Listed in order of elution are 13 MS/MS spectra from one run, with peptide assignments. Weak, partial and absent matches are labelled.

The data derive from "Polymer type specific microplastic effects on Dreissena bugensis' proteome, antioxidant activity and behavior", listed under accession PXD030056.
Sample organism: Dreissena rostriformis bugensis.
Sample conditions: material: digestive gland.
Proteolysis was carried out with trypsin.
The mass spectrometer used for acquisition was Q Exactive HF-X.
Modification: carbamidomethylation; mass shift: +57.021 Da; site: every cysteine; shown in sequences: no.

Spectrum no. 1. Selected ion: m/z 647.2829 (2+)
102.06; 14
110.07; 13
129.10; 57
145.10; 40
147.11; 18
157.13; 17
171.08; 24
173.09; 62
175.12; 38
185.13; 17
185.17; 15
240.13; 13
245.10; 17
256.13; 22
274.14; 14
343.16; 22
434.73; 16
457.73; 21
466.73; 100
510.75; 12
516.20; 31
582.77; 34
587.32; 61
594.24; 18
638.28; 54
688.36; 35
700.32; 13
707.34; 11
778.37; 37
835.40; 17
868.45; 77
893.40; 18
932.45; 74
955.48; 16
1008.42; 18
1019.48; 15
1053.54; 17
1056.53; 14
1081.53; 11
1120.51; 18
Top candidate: ERDDAICQMR
Est. probability: 90%
Not ruled out: -
Formula: C49H84N18O19S2
Precursor error: -6.9 ppm
Bonds covered: 7 of 9
Protein: Rootletin-like coiled-coil domain-containing protein (DPMN_119769, A0A9D4GJU7)
Ions assigned: 175.12 y(1); 594.24 y(4); 707.34 y(5); 778.37 y(6); 893.40 y(7); 1008.42 y(8); 582.77 y(9)(2+); 516.20 b(4); 700.32 b(6); 102.06 a(1); 638.28 prec-18(2+)

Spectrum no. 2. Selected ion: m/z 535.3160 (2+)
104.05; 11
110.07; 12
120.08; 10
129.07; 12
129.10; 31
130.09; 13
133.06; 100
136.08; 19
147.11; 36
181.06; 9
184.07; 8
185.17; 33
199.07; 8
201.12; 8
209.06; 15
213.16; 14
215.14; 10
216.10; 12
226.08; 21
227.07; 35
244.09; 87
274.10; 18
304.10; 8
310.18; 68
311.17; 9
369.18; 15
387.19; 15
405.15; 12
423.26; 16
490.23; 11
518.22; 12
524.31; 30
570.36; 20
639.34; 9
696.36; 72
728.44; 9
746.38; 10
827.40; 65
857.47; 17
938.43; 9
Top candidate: IVESAPVNLK
Est. probability: 90%
Not ruled out: -
Formula: C48H84N12O15
Precursor error: -0.4 ppm
Bonds covered: 4 of 9
Protein: 39S ribosomal protein L12, mitochondrial (DPMN_026359, A0A9D4LTA4)
Ions assigned: 147.11 y(1); 570.36 y(5); 728.44 y(7); 857.47 y(8); 213.16 b(2); 129.10 y(1)-18; 130.09 y(1)-17; 185.17 a(2)

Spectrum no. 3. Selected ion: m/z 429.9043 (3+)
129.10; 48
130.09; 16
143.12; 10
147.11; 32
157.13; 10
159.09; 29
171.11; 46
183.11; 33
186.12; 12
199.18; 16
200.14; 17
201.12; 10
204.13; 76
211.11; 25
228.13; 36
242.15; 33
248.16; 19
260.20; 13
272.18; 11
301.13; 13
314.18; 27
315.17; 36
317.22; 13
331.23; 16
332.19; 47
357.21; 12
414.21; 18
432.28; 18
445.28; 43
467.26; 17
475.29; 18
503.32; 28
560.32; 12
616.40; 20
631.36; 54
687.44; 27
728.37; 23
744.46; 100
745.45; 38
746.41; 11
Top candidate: MKLDEPVNLTK
Est. probability: 90%
Not ruled out: -
Formula: C56H98N14O18S
Precursor error: +0.5 ppm
Bonds covered: 3 of 10
Protein: Glycerol-3-phosphate dehydrogenase (DPMN_189351, A0A9D4DUQ8)
Ions assigned: 147.11 y(1); 248.16 y(2); 475.29 y(4); 129.10 y(1)-18; 130.09 y(1)-17
Likely co-fragmented peptide: IGALATALK/2 at m/z 429.28, with 171.11 b(2); 242.15 b(3); 260.20 y(2); 331.23 y(3); 432.28 y(4); 503.32 y(5); 616.40 y(6); 687.44 y(7); 744.46 y(8)

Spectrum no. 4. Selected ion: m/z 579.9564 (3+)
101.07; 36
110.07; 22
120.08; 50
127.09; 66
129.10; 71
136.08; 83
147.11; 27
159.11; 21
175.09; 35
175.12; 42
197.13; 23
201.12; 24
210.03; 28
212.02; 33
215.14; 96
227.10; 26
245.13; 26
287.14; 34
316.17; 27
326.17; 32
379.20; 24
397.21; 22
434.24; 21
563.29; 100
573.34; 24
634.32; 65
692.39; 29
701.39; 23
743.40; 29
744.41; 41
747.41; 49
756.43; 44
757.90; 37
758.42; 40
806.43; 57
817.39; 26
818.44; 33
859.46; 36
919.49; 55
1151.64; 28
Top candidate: TGQAPGFNYTQANIQK
Est. probability: 90%
Not ruled out: -
Formula: C76H116N22O25
Precursor error: -0.5 ppm
Bonds covered: 4 of 15
Protein: Cytochrome c domain-containing protein (DPMN_149556, A0A9D4FHL8)
Ions assigned: 147.11 y(1); 573.34 y(5); 701.39 y(6); 287.14 b(3); 129.10 y(1)-18; 101.07 imm. Q; 120.08 imm. F; 136.08 imm. Y

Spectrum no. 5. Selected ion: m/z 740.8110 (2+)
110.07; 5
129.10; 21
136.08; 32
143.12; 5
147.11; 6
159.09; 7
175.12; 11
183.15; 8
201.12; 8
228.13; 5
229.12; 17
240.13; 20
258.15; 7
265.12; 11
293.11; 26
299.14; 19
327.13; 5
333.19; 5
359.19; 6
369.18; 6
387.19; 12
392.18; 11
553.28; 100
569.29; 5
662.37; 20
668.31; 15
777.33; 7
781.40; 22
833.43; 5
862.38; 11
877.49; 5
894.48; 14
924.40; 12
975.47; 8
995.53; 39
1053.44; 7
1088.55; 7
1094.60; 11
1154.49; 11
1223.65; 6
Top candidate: YYTEFDMQNNR
Est. probability: 99%
Not ruled out: -
Formula: C64H89N17O22S
Precursor error: -1.0 ppm
Bonds covered: 5 of 10
Protein: Peptidase A1 domain-containing protein (DPMN_011432, A0A9D4S1U7)
Ions assigned: 175.12 y(1); 777.33 y(6); 924.40 y(7); 1053.44 y(8); 1154.49 y(9); 327.13 b(2); 299.14 a(2); 136.08 imm. Y
Likely co-fragmented peptide: GTVEVTILDPSGHR/2 at m/z 740.89, with 258.15 b(3); 387.19 b(4); 553.28 y(5); 668.31 y(6); 781.40 y(7); 894.48 y(8); 995.53 y(9); 1094.60 y(10)

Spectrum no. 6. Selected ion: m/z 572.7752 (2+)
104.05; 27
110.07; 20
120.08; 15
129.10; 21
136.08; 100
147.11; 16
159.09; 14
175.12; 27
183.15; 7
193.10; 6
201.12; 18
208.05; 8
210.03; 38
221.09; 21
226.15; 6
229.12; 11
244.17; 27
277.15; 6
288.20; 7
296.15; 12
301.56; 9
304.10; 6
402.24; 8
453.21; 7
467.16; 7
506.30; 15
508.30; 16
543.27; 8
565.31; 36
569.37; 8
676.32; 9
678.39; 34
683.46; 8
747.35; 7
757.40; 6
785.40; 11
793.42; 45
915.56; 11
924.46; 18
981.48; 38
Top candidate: YGMDIYNIR
Est. probability: 99%
Not ruled out: -
Formula: C51H77N13O15S
Precursor error: -2.1 ppm
Bonds covered: 8 of 8
Protein: Prenylcysteine lyase domain-containing protein (DPMN_011423, A0A9D4N3L3)
Ions assigned: 175.12 y(1); 288.20 y(2); 402.24 y(3); 565.31 y(4); 678.39 y(5); 793.42 y(6); 924.46 y(7); 981.48 y(8); 221.09 b(2); 467.16 b(4); 193.10 a(2); 201.12 int DI-28; 229.12 int DI; 277.15 int IY; 304.10 int GMD; 104.05 imm. M; 136.08 imm. Y

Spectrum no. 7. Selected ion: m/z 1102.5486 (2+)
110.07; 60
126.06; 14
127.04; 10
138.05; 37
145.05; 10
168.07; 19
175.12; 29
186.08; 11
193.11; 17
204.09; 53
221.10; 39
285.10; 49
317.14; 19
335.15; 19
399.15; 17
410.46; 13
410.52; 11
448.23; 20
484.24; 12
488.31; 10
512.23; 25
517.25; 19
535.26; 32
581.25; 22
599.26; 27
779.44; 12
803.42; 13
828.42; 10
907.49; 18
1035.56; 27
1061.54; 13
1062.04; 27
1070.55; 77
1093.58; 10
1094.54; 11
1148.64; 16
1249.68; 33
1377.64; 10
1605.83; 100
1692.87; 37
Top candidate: HM(ox)NLSPCVTLQQQYSLLR
Est. probability: 99%
Not ruled out: -
Formula: C94H154N28O29S2
Precursor error: -2.3 ppm
Bonds covered: 11 of 17
Protein: NADP-dependent oxidoreductase domain-containing protein (DPMN_070776, A0A9D4BVX2)
Ions assigned: 175.12 y(1); 488.31 y(4); 779.44 y(6); 907.49 y(7); 1035.56 y(8); 1148.64 y(9); 1249.68 y(10); 1605.83 y(13); 803.42 y(13)(2+); 1692.87 y(14); 285.10 b(2); 399.15 b(3); 512.23 b(4); 599.26 b(5); 221.10 b(2)-64; 335.15 b(3)-64; 448.23 b(4)-64; 535.26 b(5)-64; 581.25 b(5)-18; 1070.55 prec-64(2+); 110.07 imm. H

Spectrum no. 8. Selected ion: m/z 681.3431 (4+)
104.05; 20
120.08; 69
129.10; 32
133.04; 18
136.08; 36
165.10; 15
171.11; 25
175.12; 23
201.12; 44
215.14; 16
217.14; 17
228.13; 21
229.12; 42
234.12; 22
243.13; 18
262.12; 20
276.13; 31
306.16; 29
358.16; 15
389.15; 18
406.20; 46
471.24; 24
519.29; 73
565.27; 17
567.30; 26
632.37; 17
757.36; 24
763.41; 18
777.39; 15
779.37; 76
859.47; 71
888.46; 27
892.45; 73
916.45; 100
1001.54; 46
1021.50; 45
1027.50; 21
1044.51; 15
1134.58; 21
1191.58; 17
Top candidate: LHGPPGESIIMAAEKQNADMIISGSR
Est. probability: 90%
Not ruled out: -
Formula: C115H192N34O38S2
Precursor error: -5.3 ppm
Bonds covered: 8 of 25
Ions assigned: 175.12 y(1); 406.20 y(4); 519.29 y(5); 632.37 y(6); 763.41 y(7); 1191.58 y(11); 888.46 b(9); 1001.54 b(10); 757.36 b(8)-18; 104.05 imm. M

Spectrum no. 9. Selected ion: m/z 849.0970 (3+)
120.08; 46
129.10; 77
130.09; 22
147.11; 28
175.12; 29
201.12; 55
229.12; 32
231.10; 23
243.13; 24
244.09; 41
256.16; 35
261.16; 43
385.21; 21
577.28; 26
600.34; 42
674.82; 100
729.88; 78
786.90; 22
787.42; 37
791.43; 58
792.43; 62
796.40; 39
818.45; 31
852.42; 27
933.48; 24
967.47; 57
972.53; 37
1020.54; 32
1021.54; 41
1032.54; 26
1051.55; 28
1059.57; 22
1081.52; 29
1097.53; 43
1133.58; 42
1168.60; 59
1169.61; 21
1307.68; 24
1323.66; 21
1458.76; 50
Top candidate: AAIEQVTEMNPDLTVDKIECIR
Est. probability: 99%
Not ruled out: -
Formula: C107H181N29O38S2
Precursor error: +5.0 ppm
Bonds covered: 10 of 21
Ions assigned: 175.12 y(1); 818.45 y(6); 933.48 y(7); 1032.54 y(8); 1458.76 y(12); 729.88 y(12)(2+); 786.90 y(13)(2+); 852.42 y(14)(2+); 967.47 y(16)(2+); 256.16 b(3); 385.21 b(4)

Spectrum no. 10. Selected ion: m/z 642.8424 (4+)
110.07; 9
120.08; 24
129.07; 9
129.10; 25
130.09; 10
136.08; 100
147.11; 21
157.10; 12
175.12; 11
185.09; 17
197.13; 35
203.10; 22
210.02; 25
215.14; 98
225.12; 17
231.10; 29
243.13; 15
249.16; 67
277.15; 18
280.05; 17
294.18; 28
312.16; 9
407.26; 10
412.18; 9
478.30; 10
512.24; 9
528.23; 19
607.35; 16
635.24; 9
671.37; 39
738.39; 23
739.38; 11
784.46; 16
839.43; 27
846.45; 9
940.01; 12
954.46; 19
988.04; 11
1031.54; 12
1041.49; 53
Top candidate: YLTESPSVDWDKLHLLPNEAIK
Est. probability: 90%
Not ruled out: -
Formula: C118H182N28O36
Precursor error: +5.2 ppm
Bonds covered: 7 of 21
Protein: UTP--glucose-1-phosphate uridylyltransferase (DPMN_088447, A0A9D4QXW2)
Ions assigned: 147.11 y(1); 671.37 y(6); 784.46 y(7); 846.45 y(14)(2+); 988.04 y(17)(2+); 1031.54 y(18)(2+); 277.15 b(2); 129.10 y(1)-18; 130.09 y(1)-17; 249.16 a(2); 412.18 int PNEA; 110.07 imm. H; 136.08 imm. Y

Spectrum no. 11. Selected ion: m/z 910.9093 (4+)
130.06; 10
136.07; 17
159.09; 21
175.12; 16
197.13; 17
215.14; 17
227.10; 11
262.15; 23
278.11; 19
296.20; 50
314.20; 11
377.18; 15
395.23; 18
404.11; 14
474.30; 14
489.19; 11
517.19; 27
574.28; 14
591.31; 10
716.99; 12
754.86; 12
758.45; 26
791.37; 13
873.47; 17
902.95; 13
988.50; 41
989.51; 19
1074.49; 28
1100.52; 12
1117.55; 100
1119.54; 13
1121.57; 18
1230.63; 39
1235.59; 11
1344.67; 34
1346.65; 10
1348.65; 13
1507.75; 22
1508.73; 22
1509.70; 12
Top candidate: WKGYPDSENTWEPEANLDCPDLIAEYEKDR
Est. probability: 60%
Not ruled out: -
Ions assigned: 175.12 y(1); 1348.65 y(11); 1508.73 y(12); 754.86 y(12)(2+); 1074.49 y(18)(2+); 136.07 imm. Y; 159.09 imm. W

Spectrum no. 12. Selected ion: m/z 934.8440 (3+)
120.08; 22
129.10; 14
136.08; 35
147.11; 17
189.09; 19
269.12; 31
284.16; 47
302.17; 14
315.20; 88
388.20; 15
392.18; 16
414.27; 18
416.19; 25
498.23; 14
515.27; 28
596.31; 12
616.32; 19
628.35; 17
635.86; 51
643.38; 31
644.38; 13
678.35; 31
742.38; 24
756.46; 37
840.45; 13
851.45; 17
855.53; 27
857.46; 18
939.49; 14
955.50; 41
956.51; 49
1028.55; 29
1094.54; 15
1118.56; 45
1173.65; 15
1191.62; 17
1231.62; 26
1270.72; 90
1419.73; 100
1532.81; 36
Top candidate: TSIYGRPGPVYIDIPGNFVLTQVPAK
Est. probability: 99%
Not ruled out: -
Formula: C131H204N32O36
Precursor error: -0.5 ppm
Bonds covered: 13 of 25
Protein: 2-hydroxyacyl-CoA lyase 1 (DPMN_064426, A0A9D4CDK3)
Ions assigned: 147.11 y(1); 315.20 y(3); 414.27 y(4); 643.38 y(6); 756.46 y(7); 855.53 y(8); 1270.72 y(12); 635.86 y(12)(2+); 189.09 b(2); 302.17 b(3); 678.35 b(6); 1028.55 b(10); 1191.62 b(11); 596.31 b(11)(2+); 1419.73 b(13); 1532.81 b(14); 129.10 y(1)-18; 284.16 b(3)-18; 269.12 int PGN; 392.18 int YID; 416.19 int PGNF; 628.35 int PGNFVL; 120.08 imm. F; 136.08 imm. Y

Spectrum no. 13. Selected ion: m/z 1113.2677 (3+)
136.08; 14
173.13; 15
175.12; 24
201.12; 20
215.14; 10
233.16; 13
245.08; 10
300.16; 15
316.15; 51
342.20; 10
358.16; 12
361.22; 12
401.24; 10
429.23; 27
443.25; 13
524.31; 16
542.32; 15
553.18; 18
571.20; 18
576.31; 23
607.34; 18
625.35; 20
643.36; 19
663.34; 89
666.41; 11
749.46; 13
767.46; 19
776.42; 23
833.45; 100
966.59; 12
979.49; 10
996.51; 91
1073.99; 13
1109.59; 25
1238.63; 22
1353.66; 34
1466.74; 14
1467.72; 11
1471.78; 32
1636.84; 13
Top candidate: TVDLLTPLLTQLTYEGLIDEIYGISNTSVR
Est. probability: 99%
Not ruled out: -
Formula: C150H245N35O50
Precursor error: +3.2 ppm
Bonds covered: 18 of 29
Protein: Vacuolar protein sorting-associated protein 33A (DPMN_009494, A0A9D4MY64)
Ions assigned: 175.12 y(1); 361.22 y(3); 576.31 y(5); 663.34 y(6); 776.42 y(7); 833.45 y(8); 996.51 y(9); 1109.59 y(10); 1238.63 y(11); 1353.66 y(12); 1466.74 y(13); 1636.84 y(15); 201.12 b(2); 316.15 b(3); 429.23 b(4); 542.32 b(5); 643.36 b(6); 966.59 b(9); 979.49 y(9)-17; 524.31 b(5)-18; 625.35 b(6)-18; 173.13 a(2); 401.24 a(4); 215.14 int LT; 245.08 int DE; 300.16 int EGL; 342.20 int DLL; 443.25 int DLLT; 136.08 imm. Y